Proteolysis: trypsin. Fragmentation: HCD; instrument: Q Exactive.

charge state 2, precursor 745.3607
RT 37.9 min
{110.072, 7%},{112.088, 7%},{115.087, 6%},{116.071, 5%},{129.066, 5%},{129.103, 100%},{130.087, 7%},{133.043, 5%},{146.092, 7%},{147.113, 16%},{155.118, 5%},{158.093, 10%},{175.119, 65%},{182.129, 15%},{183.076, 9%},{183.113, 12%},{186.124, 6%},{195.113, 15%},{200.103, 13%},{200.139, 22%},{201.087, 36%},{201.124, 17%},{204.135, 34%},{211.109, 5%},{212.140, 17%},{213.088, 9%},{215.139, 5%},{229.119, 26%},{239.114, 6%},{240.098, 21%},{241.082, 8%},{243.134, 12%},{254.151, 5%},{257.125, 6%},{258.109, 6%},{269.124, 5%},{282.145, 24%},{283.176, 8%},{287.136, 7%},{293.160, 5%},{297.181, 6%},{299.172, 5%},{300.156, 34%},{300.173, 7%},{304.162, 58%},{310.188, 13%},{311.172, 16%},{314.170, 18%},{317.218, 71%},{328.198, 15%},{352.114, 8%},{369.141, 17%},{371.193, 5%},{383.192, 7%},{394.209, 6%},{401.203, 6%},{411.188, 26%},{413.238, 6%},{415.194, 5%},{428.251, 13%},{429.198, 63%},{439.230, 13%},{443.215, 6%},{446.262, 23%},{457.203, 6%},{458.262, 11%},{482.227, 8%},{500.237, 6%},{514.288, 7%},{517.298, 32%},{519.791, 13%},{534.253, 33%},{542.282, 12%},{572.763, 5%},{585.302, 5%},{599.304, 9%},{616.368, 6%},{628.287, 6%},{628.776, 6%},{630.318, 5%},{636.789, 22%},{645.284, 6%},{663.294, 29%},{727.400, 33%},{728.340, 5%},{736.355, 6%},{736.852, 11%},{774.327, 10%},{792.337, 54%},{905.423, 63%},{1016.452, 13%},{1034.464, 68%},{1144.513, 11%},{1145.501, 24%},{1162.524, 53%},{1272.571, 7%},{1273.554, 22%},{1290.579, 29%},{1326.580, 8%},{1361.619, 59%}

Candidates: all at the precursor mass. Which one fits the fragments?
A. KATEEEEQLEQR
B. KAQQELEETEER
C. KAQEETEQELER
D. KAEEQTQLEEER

Selected: B, KAQQELEETEER. b and y ions matched: 4 for A, 13 for B, 7 for C and 5 for D.

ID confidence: 0.99
Ion assignments: 112.088: Imm-R-NH3, 158.093: y1-NH3, 175.119: y1, 182.129: b2-H2O, 183.113: b2-NH3, 200.103: internal AQ, 200.139: b2, 215.139: internal EL-CO, 240.098: internal QE-H2O, 243.134: internal EL, 257.125: internal QQ, 258.109: internal QE, 287.136: y2-NH3, 304.162: y2, 310.188: b3-H2O, 311.172: b3-NH3, 328.198: b3, 371.193: internal QEL, 415.194: y3-H2O, 439.230: b4-NH3, 457.203: internal AQQE, 500.237: internal QELE, 534.253: y4, 572.763: y9-H2O^2+, 585.302: b5, 636.789: y10-H2O^2+, 645.284: y5-H2O, 663.294: y5, 736.355: precursor-H2O^2+, 736.852: precursor-NH3^2+, 774.327: y6-H2O, 792.337: y6, 905.423: y7, 1016.452: y8-H2O, 1034.464: y8, 1144.513: y9-H2O, 1145.501: y9-NH3, 1162.524: y9, 1272.571: y10-H2O, 1273.554: y10-NH3, 1290.579: y10, 1361.619: y11